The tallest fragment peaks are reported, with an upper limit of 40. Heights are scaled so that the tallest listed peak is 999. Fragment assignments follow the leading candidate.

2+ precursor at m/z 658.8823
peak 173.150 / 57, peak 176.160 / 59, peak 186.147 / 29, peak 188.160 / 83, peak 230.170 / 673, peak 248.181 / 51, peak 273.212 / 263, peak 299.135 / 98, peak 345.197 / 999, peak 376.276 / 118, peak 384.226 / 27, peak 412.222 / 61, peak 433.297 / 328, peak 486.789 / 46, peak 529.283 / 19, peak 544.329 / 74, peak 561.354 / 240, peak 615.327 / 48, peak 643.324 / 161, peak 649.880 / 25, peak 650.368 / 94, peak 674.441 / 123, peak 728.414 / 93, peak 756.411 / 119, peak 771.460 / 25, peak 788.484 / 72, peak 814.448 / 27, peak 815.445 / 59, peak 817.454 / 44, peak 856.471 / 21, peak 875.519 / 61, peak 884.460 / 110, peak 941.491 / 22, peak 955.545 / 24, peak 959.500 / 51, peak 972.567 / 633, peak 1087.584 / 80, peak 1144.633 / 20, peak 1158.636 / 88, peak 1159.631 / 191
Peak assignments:
230.17  intact tag
299.14  int. PSN
345.20  b1
376.28  y1
412.22  int. PSNL
433.30  y2
486.79  y7^2
529.28  b3
544.33  y3-NH3
561.35  y3
615.33  a4
643.32  b4
649.88  prec-H2O^2
650.37  prec-NH3^2
674.44  y4
728.41  a5
756.41  b5
771.46  y5-NH3
788.48  y5
856.47  a6
875.52  y6
884.46  b6
941.49  b7
955.55  y7-NH3
972.57  y7
Candidate: [TMT6plex]-DPSNLQGK[TMT6plex]
Confidence: 0.99
Formula: C51[13C]8H99N13[15N]2O18
Calculated mass: 1315.7502 Da
Organism: Homo sapiens
Order not shown by the fragments: none

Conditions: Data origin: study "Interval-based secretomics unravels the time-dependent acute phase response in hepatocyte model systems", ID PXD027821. Sample organism: Homo sapiens. The digestion used trypsin. Analysis was carried out on Q Exactive.